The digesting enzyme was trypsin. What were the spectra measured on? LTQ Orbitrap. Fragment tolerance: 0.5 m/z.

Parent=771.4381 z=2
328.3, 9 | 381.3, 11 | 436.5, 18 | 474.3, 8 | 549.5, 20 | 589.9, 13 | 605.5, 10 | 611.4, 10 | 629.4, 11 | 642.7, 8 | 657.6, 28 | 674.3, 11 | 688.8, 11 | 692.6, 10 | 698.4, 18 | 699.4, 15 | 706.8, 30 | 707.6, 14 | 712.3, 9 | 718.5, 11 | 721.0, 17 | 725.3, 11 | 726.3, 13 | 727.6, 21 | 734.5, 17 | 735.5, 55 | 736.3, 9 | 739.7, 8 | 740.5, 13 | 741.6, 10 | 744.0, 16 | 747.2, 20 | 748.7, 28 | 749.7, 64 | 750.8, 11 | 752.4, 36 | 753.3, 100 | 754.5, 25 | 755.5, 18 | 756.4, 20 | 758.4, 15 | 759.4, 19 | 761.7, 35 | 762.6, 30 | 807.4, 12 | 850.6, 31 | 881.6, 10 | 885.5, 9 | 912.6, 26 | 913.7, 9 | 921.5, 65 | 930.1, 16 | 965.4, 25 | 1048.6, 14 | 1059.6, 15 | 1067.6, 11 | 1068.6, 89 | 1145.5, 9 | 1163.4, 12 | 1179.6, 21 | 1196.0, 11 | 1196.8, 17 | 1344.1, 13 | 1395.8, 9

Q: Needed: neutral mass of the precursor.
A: 1540.862 Da, from (m/z − 1.00728) × 2.

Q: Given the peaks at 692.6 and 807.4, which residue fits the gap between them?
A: Gap: 114.8 | Match: aspartate (D) | Residue mass: 115.0

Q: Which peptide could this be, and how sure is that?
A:
- TPFQFADSVIGLIK[+6.0201] (99%)

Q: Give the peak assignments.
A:
b3-H2O	328.3
y4	436.5
b4	474.3
y5	549.5
b6-H2O	674.3
b6	692.6
y7-NH3	718.5
y13++	721.0
y7	735.5
b7	807.4
y8	850.6
y9	921.5
y10	1068.6
b11-H2O	1145.5
b11	1163.4
y11	1196.8